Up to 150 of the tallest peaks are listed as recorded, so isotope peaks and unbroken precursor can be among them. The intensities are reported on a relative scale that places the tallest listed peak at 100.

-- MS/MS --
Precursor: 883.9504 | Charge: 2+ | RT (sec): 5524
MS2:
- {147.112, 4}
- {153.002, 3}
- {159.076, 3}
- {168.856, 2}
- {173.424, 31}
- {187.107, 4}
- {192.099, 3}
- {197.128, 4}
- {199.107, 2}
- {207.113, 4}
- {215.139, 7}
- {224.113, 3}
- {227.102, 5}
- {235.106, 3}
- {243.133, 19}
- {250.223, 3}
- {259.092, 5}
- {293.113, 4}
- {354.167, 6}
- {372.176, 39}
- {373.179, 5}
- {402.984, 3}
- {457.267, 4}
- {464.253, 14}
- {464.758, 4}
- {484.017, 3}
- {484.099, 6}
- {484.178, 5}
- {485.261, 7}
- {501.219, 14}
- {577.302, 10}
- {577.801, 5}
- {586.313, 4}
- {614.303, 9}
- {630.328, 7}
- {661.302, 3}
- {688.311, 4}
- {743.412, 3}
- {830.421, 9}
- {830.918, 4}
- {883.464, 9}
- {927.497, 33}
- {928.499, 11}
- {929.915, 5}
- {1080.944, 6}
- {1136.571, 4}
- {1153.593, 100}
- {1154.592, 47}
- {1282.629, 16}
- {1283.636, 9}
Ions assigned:
m/z 630.328: y7
m/z 743.412: y8 +L
m/z 927.497: y10 +PS
m/z 464.253: y10 2+
m/z 1153.593: y12 +PE
m/z 577.302: y12 2+
m/z 1282.629: y13 +E
m/z 243.133: b2 +IE
m/z 372.176: b3 +E
m/z 485.261: b4 +I
m/z 614.303: b5 +E
m/z 1136.571: y12-NH3
m/z 354.167: b3-H2O
m/z 215.139: a2
m/z 457.267: a4
m/z 199.107: internal-EP-CO
m/z 227.102: internal-EP
m/z 259.092: internal-EE
m/z 501.219: internal-EEIE
m/z 373.179: b3 isotope
m/z 464.758: y10 2+ isotope
m/z 577.801: y12 2+ isotope
m/z 928.499: y10 isotope
m/z 1154.592: y12 isotope
m/z 1283.636: y13 isotope
Interpretation: IEEIEPEPSLGNGGLGR, 90%
Modifications: none | Theoretical neutral mass: 1765.8846 Da | Matched intensity: 75% | Order not fixed by the main ion series: I1-E2, P6-E7, P8-S9, G11-R17

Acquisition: Conditions of this sample: material: cell lysate; treatment: vehicle (DMSO); time: 4 h. Protein digestion was performed with trypsin. The instrument was Orbitrap Fusion.